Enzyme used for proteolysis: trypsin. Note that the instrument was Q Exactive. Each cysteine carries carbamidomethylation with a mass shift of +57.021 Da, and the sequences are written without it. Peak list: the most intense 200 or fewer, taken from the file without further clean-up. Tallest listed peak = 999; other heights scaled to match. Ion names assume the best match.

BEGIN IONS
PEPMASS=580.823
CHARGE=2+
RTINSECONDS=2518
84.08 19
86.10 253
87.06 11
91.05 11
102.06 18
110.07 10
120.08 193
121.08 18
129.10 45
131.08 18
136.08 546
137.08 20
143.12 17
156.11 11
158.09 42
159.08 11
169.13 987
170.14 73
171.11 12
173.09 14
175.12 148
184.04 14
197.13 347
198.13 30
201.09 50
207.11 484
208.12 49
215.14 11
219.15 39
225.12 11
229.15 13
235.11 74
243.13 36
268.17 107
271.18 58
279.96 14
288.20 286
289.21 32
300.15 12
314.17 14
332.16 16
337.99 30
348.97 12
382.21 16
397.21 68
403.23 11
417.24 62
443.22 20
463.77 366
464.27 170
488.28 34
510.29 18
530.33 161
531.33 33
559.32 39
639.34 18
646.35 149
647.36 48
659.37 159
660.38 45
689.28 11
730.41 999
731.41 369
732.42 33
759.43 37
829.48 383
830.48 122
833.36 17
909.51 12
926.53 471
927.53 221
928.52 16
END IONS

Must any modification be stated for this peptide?
No modification to report.

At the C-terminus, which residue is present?
R (arginine).

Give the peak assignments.
mz,ion
175.12,y1
288.20,y2
417.24,y3
530.33,y4
659.37,y5
730.41,y6
829.48,y7
926.53,y8
463.77,y8²⁺
235.11,b2
332.16,b3
158.09,y1-NH3
271.18,y2-NH3
909.51,y8-NH3
207.11,a2
143.12,internal VA-CO
169.13,internal PV-CO
171.11,internal VA
173.09,internal AE-CO
197.13,internal PV
201.09,internal AE
215.14,internal EL-CO
225.12,internal EL-H2O
243.13,internal EL
268.17,internal PVA
300.15,internal VAE
314.17,internal AEL
397.21,internal PVAE
510.29,internal PVAEL
639.34,internal PVAELE
86.10,Imm-L/I
102.06,Imm-E
136.08,Imm-Y
137.08,Imm-Y 13C
170.14,internal PV-CO 13C
198.13,internal PV 13C
208.12,a2 13C
289.21,y2 13C
464.27,y8²⁺ 13C
531.33,y4 13C
660.38,y5 13C
731.41,y6 13C
732.42,y6 13C2
830.48,y7 13C
927.53,y8 13C

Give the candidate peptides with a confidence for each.
1. AYPVAELELR, very strong, 99%

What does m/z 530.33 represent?
The ion at m/z 530.33 is y4, corresponding to the last 4 residues (LELR), charge 1+.

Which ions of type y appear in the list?
y1, y2, y3, y4, y5, y6, y7 and y8.

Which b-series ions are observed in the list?
b2 and b3.